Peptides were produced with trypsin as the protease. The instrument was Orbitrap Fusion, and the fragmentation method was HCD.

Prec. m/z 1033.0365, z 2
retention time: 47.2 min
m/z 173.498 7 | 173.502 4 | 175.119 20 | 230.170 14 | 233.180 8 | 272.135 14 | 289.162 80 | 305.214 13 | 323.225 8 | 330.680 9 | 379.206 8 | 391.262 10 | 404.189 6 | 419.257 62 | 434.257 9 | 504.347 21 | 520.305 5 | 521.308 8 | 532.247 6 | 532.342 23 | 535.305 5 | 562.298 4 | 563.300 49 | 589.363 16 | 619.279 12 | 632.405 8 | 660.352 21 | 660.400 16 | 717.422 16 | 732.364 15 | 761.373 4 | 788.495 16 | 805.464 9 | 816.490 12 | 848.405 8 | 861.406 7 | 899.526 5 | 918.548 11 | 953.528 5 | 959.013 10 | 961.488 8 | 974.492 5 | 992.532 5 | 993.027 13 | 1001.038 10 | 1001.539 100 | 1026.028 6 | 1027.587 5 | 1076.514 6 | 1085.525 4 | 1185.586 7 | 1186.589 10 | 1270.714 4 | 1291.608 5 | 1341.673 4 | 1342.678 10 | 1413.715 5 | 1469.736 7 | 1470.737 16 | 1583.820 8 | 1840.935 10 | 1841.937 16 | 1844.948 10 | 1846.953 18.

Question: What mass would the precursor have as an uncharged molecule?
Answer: The expression (m/z − 1.00728) × 2 evaluates to 2064.058 Da.

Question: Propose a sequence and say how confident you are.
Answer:
  (tmtpro)-NIGAGVM(ox)QIEISQDNR 99%

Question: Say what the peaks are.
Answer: 175.12 = y1; 289.16 = y2; 404.19 = y3; 532.25 = y4; 619.28 = y5; 732.36 = y6; 861.41 = y7; 974.49 = y8; 419.26 = b1; 532.34 = b2; 589.36 = b3; 660.40 = b4; 717.42 = b5; 816.49 = b6; 272.14 = y2-17; 1085.53 = y9-17; 1185.59 = y10-64; 1341.67 = y12-64; 1469.74 = y14-64; 899.53 = b7-64; 1027.59 = b8-64; 391.26 = a1; 504.35 = a2; 632.41 = a4; 788.50 = a6; 1001.04 = prec-64^2; 305.21 = tag ion; 1186.59 = y10-64 iso1

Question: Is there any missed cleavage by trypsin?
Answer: None.